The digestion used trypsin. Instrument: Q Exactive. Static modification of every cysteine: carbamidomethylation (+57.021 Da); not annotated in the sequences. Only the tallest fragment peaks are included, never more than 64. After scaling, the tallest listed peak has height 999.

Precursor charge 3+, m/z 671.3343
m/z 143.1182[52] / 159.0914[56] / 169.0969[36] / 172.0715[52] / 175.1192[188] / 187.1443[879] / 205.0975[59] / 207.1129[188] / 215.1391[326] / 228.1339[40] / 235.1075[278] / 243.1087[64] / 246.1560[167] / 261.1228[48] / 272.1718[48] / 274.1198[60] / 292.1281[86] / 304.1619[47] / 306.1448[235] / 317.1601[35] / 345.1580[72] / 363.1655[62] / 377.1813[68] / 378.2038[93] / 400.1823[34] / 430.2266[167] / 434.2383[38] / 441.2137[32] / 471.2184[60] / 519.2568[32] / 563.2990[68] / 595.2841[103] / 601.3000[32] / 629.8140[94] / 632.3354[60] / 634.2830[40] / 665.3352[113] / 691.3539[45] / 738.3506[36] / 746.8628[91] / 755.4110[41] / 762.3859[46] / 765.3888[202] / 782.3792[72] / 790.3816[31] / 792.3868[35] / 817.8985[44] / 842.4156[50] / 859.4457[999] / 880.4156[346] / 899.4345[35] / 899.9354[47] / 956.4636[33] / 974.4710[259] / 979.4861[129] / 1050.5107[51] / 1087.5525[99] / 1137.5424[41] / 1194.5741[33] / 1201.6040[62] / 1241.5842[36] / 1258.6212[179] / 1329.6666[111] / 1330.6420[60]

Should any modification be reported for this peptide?
Nope.

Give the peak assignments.
m/z 175.1192: y1
m/z 304.1619: y2
m/z 563.2990: y4
m/z 691.3539: y5
m/z 762.3859: y6
m/z 859.4457: y7
m/z 430.2266: y7^2
m/z 974.4710: y8
m/z 1087.5525: y9
m/z 1201.6040: y10
m/z 601.3000: y10^2
m/z 1258.6212: y11
m/z 629.8140: y11^2
m/z 1329.6666: y12
m/z 665.3352: y12^2
m/z 746.8628: y13^2
m/z 782.3792: y14^2
m/z 817.8985: y15^2
m/z 899.4345: y16^2
m/z 215.1391: b2
m/z 378.2038: b3
m/z 842.4156: y7-NH3
m/z 956.4636: y8-H2O
m/z 1241.5842: y11-NH3
m/z 738.3506: y13-NH3^2
m/z 187.1443: a2
m/z 169.0969: internal-PA
m/z 172.0715: internal-GN
m/z 207.1129: internal-YA-CO
m/z 228.1339: internal-NL
m/z 235.1075: internal-YA
m/z 243.1087: internal-AGN
m/z 292.1281: internal-YAG
m/z 306.1448: internal-YAA
m/z 363.1655: internal-AYAG
m/z 377.1813: internal-AAYA
m/z 400.1823: internal-GNLD
m/z 899.9354: y16^2 M+1

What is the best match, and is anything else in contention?
TLYAAYAGNLDPAQMKER
Confidence: firm

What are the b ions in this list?
b2 and b3.

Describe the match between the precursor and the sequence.
The theoretical m/z is 671.3350, which gives an error of -1.1 ppm.